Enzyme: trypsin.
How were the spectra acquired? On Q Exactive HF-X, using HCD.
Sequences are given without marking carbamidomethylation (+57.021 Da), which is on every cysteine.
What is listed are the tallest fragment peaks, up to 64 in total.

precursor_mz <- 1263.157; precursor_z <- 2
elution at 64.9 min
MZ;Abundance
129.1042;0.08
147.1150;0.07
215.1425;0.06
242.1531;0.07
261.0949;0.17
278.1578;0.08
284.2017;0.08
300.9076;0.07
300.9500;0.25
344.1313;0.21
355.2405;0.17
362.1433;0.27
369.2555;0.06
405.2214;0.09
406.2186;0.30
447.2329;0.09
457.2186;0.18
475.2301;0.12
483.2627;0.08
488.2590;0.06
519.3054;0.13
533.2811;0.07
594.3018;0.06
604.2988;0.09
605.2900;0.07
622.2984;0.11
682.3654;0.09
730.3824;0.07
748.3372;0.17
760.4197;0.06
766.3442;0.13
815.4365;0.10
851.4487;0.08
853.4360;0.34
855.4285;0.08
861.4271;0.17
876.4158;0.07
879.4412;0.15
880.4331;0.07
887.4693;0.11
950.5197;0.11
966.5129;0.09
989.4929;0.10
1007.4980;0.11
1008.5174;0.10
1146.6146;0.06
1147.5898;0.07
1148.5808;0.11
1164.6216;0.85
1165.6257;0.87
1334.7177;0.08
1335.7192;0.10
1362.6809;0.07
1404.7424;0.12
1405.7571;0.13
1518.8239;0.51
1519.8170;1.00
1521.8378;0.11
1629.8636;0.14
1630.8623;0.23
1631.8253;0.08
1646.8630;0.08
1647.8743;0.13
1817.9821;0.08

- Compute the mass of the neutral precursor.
  That works out to 2524.299 Da: (m/z − 1.00728) × 2.

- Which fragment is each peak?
  147.1150 (y1); 278.1578 (y2); 406.2186 (y4); 519.3054 (y5); 682.3654 (y6); 853.4360 (y8); 966.5129 (y9); 1164.6216 (y11); 1334.7177 (y13); 1518.8239 (y15); 1646.8630 (y16); 261.0949 (b2); 362.1433 (b3); 475.2301 (b4); 622.2984 (b5); 766.3442 (b7); 879.4412 (b8); 1007.4980 (b9); 129.1042 (y1-H2O); 1146.6146 (y11-H2O); 1147.5898 (y11-NH3); 1404.7424 (y14-NH3); 1629.8636 (y16-NH3); 815.4365 (y16-NH3²⁺); 344.1313 (b3-H2O); 457.2186 (b4-H2O); 604.2988 (b5-H2O); 748.3372 (b7-H2O); 861.4271 (b8-H2O); 989.4929 (b9-H2O); 447.2329 (a4); 594.3018 (a5); 851.4487 (a8); 215.1425 (internal TI); 242.1531 (internal IQ); 405.2214 (internal IFSG); 483.2627 (internal PTIGN); 1165.6257 (y11+i); 1335.7192 (y13+i); 1405.7571 (y14-NH3+i); 1630.8623 (y16-NH3+i); 1647.8743 (y16+i)

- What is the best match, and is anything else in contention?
  METIFSGIQPSGIPTIGNYIGAMK
Est. probability: 99%

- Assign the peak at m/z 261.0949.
  m/z 261.0949, ion b2, the first 2 residues (ME), charge 1+.